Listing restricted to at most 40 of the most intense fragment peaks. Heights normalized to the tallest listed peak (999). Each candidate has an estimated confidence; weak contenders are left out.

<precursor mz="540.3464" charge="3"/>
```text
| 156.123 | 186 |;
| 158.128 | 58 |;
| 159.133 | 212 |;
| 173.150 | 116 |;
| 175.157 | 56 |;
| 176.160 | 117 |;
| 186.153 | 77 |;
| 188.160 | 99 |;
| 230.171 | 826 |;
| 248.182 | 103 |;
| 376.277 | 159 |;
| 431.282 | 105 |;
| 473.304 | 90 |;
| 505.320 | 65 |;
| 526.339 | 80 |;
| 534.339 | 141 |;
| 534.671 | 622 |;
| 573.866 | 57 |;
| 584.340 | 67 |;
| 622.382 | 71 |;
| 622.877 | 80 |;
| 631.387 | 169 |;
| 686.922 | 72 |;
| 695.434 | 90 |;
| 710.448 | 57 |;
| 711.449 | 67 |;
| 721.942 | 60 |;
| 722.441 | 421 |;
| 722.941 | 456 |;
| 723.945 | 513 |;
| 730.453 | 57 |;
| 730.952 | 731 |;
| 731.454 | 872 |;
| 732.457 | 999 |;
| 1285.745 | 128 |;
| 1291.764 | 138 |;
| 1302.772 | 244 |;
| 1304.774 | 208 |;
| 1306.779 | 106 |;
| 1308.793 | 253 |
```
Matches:
1. [+229.1629]-SRQVGK[+229.1629]EK[+229.1629] (confidence 90%)
PTMs: a TMT 6/10/11-plex tag on the N-terminus, a TMT 6/10/11-plex tag on K6 and a TMT 6/10/11-plex tag on K8; Calculated monoisotopic mass: 1618.0135 Da; Mass error: +2.4 ppm; Intensity explained: 23%; Order not shown by the fragments: S1-R2, Q3-K6
Assignments:
- 230.17: tag ion
- 534.67: precursor-NH3³⁺
- 376.28: y1
- 534.34: precursor-H2O³⁺
- 473.30: b2
- 622.38: b7²⁺
- 584.34: b3-NH3
- 505.32: y2
- 573.87: y6²⁺

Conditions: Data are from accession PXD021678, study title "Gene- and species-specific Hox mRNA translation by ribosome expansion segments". The specimen is from Mus musculus. Sample details: strain: C3H/10T1/2; material: cell lysate; extract: 4xS1m aptamer RNA pulldown, RNase A eluate. Protein cleavage by trypsin. The mass spectrometer used was LTQ Orbitrap Elite, with HCD as the fragmentation method.